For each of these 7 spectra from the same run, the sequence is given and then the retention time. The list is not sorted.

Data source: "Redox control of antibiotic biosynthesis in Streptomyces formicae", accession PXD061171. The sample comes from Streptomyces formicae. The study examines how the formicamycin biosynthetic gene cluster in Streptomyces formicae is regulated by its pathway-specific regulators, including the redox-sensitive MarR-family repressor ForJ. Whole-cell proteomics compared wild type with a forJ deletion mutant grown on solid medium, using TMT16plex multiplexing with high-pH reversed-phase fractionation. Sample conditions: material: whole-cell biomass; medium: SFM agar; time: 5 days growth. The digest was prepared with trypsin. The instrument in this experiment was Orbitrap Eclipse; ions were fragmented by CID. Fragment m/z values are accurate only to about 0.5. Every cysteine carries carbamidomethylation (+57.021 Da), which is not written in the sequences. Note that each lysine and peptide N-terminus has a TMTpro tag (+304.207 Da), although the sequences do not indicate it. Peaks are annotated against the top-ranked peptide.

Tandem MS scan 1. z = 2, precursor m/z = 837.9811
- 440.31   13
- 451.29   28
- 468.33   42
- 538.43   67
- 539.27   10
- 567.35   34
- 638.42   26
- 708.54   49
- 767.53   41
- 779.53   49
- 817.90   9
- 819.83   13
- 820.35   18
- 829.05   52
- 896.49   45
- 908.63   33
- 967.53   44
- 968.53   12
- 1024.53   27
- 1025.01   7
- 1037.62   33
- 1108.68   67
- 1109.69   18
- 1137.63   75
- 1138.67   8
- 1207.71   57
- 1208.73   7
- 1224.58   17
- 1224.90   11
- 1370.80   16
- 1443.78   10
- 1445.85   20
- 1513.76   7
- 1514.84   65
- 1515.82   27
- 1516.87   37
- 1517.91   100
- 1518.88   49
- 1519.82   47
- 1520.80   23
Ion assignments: 451.29 = y(1) +K, 538.43 = y(2) +S, 708.54 = y(4) +GI, 779.53 = y(5) +A, 908.63 = y(6) +E, 1037.62 = y(7) +E, 1108.68 = y(8) +A, 1207.71 = y(9) +V, 468.33 = b(1) +Y, 567.35 = b(2) +V, 638.42 = b(3) +A, 767.53 = b(4) +E, 896.49 = b(5) +E, 967.53 = b(6) +A, 1024.53 = b(7) +G, 1137.63 = b(8) +I, 1224.58 = b(9) +S, 440.31 = a(1), 829.05 = parent-H2O²⁺, 539.27 = y(2) isotope, 968.53 = b(6) isotope, 1109.69 = y(8) isotope, 1138.67 = b(8) isotope, 1208.73 = y(9) isotope
Sequence: YVAEEAGISK
Assignment confidence: almost certain, 99%
Next best: none close
Recorded at 62.5 min

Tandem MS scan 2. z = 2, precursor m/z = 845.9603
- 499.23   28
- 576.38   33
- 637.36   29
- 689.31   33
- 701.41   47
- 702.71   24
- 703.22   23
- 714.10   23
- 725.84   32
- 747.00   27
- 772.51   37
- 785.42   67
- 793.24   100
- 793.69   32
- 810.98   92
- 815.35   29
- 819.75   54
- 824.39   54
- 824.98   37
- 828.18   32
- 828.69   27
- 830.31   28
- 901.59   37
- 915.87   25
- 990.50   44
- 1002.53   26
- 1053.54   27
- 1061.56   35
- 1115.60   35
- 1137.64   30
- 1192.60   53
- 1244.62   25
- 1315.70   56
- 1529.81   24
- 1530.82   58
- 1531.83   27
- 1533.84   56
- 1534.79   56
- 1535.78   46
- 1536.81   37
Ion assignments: 499.23 = y(4), 701.41 = y(6) +AM, 830.31 = y(7) +E, 901.59 = y(8) +A, 1002.53 = y(9) +T, 1115.60 = y(10) +L, 1244.62 = y(11) +E, 1315.70 = y(12) +A, 576.38 = b(3) +AAE, 689.31 = b(4) +L, 990.50 = b(7) +TAE, 1061.56 = b(8) +A, 1192.60 = b(9) +M, 772.51 = b(5)-H2O
Sequence: AAELTAEAMPNLR
Assignment confidence: almost certain, 99%
Next best: none close
Recorded at 73.5 min

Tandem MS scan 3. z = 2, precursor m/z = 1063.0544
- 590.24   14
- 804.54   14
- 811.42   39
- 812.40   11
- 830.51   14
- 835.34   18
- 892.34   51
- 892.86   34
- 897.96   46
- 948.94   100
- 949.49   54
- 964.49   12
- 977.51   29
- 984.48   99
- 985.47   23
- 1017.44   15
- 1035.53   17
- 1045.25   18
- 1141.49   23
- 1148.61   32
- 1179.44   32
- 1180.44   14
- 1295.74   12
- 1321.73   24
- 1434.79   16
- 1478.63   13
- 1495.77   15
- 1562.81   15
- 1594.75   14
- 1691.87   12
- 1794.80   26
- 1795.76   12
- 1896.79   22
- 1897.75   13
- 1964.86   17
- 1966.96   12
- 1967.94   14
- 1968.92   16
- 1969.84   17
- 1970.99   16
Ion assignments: 830.51 = y(8), 977.51 = y(9) +F, 1321.73 = y(12) +CAI, 1434.79 = y(13) +L, 1562.81 = y(14) +Q, 1691.87 = y(15) +E, 804.54 = b(4), 964.49 = b(5) +C, 1035.53 = b(6) +A, 1148.61 = b(7) +I, 1295.74 = b(8) +F, 1495.77 = b(10) +AE, 1594.75 = b(11) +V, 1017.44 = b(6)-H2O
Sequence: EEQLCAIFAEVLGADR
Assignment confidence: almost certain, 99%
Next best: none close
Recorded at 108.0 min

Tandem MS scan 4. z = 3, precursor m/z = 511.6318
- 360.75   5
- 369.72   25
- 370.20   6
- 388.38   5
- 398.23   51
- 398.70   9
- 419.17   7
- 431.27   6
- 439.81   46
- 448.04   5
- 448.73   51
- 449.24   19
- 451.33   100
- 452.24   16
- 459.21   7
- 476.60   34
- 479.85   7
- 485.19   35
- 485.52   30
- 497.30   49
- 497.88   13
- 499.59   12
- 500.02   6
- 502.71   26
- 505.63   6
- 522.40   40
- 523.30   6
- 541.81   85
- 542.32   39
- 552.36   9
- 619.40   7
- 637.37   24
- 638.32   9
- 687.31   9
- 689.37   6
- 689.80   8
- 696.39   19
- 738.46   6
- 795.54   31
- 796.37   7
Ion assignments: 451.33 = y(1) +K, 522.40 = y(2) +A, 637.37 = y(3) +D, 738.46 = y(4) +T, 369.72 = y(4)²⁺, 419.17 = y(5)²⁺ +V, 696.39 = b(3) +VYE, 795.54 = b(4) +V, 398.23 = b(4)²⁺, 448.73 = b(5)²⁺ +T, 541.81 = b(7)²⁺ +DA, 619.40 = y(3)-H2O, 360.75 = y(4)-H2O²⁺, 439.81 = b(5)-H2O²⁺, 497.30 = b(6)-H2O²⁺, 452.24 = y(1) isotope, 523.30 = y(2) isotope, 638.32 = y(3) isotope, 796.37 = b(4) isotope
Sequence: VYEVTDAK
Assignment confidence: almost certain, 99%
Next best: none close
Recorded at 61.9 min

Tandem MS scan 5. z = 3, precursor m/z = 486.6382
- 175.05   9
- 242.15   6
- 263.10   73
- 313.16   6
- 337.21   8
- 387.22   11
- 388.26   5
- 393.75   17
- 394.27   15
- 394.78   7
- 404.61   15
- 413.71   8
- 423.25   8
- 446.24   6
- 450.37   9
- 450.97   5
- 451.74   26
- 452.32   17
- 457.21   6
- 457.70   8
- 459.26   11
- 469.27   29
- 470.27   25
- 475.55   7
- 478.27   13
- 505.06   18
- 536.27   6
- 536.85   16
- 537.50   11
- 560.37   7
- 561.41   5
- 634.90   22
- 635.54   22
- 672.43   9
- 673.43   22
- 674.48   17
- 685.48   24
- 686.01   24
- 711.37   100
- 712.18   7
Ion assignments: 387.22 = y(4), 672.43 = y(6) +ER, 560.37 = b(3) +ALA, 673.43 = b(4) +L, 394.27 = b(5)²⁺ +L, 536.27 = b(7)²⁺ +ER, 634.90 = b(9)²⁺ +PV, 263.10 = y(5)-H2O²⁺ or b(5)³⁺
Sequence: ALALLERPVTA
Assignment confidence: almost certain, 98%
Next best: none close
Recorded at 86.3 min

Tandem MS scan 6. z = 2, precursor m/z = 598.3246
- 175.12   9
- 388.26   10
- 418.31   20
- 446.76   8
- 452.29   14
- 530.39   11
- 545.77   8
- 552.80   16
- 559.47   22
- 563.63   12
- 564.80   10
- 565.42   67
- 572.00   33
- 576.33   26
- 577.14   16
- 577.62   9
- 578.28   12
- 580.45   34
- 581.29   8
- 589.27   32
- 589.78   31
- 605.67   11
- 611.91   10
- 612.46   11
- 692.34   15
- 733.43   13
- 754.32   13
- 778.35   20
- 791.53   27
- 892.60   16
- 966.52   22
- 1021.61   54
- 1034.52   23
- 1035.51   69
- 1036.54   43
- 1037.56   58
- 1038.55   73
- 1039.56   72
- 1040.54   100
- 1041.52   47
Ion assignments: 175.12 = y(1) +R, 778.35 = y(6), 418.31 = b(1) +L, 692.34 = b(3) +CN, 791.53 = b(4) +V, 892.60 = b(5) +T, 1021.61 = b(6) +E, 388.26 = y(3)-NH3, 589.27 = parent-H2O²⁺
Sequence: LCNVTER
Assignment confidence: almost certain, 99%
Next best: none close
Recorded at 49.5 min

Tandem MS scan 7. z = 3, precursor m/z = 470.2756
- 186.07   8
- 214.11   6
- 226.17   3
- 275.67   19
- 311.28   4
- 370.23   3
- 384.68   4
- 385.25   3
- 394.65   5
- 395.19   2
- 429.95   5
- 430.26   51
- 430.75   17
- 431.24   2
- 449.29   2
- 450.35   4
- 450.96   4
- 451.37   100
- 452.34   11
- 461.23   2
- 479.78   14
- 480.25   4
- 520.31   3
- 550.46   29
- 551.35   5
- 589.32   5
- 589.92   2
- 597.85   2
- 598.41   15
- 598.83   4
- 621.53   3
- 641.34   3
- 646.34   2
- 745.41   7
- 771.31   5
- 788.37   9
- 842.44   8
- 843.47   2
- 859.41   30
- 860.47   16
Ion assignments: 451.37 = y(1) +K, 395.19 = y(5)²⁺, 430.26 = y(6)²⁺ +A, 479.78 = b(7)²⁺ or y(7)²⁺
Sequence: M(ox)PAGPSPK
Assignment confidence: highly likely, 95%
Next best: none close
Recorded at 69.7 min